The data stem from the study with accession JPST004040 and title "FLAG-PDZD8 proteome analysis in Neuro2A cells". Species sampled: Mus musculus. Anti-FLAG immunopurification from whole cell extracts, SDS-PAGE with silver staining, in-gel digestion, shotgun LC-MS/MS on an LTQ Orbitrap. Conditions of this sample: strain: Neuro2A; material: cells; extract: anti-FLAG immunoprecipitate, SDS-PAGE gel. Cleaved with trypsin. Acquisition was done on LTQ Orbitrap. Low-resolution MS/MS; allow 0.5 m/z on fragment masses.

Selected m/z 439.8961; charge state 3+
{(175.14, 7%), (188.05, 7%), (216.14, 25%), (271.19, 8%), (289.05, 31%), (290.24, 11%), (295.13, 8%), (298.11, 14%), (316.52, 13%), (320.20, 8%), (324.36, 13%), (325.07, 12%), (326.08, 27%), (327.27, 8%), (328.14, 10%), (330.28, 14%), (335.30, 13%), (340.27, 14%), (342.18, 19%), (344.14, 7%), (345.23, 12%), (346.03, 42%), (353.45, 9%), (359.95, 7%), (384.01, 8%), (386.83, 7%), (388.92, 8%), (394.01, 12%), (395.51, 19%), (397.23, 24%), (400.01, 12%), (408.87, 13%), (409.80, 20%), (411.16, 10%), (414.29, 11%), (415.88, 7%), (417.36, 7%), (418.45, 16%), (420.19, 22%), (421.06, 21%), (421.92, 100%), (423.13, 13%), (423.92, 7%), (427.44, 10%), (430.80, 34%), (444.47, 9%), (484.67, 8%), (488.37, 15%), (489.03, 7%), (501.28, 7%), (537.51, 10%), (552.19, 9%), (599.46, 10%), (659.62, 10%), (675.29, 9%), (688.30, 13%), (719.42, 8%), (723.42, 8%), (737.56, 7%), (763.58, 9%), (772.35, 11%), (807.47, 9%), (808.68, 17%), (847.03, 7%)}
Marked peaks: 175.14 y1 | 289.05 y3 | 417.36 y4 | 552.19 y10(2+) | 411.16 y11(3+) | 216.14 b2 | 345.23 b3 | 772.35 b7 | 386.83 b7(2+) | 271.19 y3-H2O | 328.14 b3-NH3 | 188.05 a2 | 330.28 b6(2+) or y6(2+)
Candidate sequences:
  SQEKGELEKGGR (prob. 99%)
Modifications: none | Formula: C53H92N18O21 | Calculated monoisotopic mass: 1316.6684 Da | Mass error: -1.5 ppm | Intensity explained: 18% | From protein: Apoptotic chromatin condensation inducer in the nucleus (Acin1, Q9JIX8) | Measured neutral mass: 1316.666 Da | Order not shown by the fragments: K4-L7